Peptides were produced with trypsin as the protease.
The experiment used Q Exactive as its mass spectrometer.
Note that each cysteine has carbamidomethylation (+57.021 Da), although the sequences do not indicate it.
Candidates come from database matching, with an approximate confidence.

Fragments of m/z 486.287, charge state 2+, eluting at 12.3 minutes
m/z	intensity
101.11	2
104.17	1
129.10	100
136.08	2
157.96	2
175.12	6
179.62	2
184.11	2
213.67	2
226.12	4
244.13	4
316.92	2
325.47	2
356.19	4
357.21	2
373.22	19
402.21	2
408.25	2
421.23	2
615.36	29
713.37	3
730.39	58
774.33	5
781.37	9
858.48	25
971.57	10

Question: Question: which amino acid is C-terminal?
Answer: R (arginine).

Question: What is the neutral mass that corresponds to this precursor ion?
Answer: 970.559 Da, where the mass equals 2 times (m/z − 1.00728).

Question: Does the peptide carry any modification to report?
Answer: No, none to report.

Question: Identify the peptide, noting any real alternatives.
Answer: LKDKNPTR
How sure: 0.99

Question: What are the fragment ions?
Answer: 730.39 is y6 | 615.36 is y5 | 858.48 is y7 | 373.22 is y3 | 971.57 is precursor | 175.12 is y1 | 356.19 is y3-NH3 | 244.13 is internal KD | 713.37 is y6-NH3 | 421.23 is y7-NH3++ | 357.21 is b3 | 101.11 is imm. K

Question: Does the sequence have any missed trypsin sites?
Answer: After K2 and K4; 2 in total.

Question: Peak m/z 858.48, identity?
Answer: The peak at m/z 858.48 is y7: the last 7 residues (KDKNPTR), charge 1+.

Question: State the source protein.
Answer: Lipoprotein (FUT82_01820, A0AAF1DBI8, Treponema phagedenis), residues 126 to 133 (not unique: other genes encoding it, 1).

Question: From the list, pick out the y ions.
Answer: y1, y3, y5, y6 and y7.